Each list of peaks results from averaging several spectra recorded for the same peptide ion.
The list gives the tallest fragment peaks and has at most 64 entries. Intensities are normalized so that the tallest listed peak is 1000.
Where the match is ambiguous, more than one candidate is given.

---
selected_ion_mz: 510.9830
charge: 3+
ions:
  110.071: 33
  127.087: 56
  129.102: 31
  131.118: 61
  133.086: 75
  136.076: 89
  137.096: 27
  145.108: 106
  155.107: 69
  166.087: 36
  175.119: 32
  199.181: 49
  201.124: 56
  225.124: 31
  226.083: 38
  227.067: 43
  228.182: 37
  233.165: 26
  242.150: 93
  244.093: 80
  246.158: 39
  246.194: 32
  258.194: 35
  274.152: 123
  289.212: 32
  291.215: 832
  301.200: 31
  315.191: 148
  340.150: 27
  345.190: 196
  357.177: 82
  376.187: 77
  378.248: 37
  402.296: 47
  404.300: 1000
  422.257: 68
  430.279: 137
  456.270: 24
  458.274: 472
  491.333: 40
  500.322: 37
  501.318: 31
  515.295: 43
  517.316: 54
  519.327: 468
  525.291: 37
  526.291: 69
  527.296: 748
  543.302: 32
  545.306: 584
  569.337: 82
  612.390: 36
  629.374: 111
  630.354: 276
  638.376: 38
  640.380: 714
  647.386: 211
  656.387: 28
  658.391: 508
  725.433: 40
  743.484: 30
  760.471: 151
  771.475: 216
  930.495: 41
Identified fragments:
145.108  cleaved tag
201.124  int. LS
242.150  int. LQ
244.093  int. QD
246.158  a1
274.152  b1
291.215  y1
315.191  y4-H2O++
345.190  b2
357.177  int. LQD
404.300  y2
430.279  a3
458.274  b3
501.318  y3-H2O
517.316  a4
519.327  y3
527.296  b4-H2O
545.306  b4
629.374  y4-H2O
630.354  y4-NH3
640.380  b5-H2O
647.386  y4
658.391  b5
743.484  a6
760.471  y5
771.475  b6
Top hit: [iTRAQ4plex]-EALSLILQDLK[iTRAQ4plex] - 99%
Formula: C64[13C]6H123N15[15N]2O20
Theoretical neutral mass: 1529.9272 Da
Bonds covered: 10 of 10
Residues the ladder does not order: none

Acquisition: Biological source: Plasmodium falciparum. Fragmentation | HCD.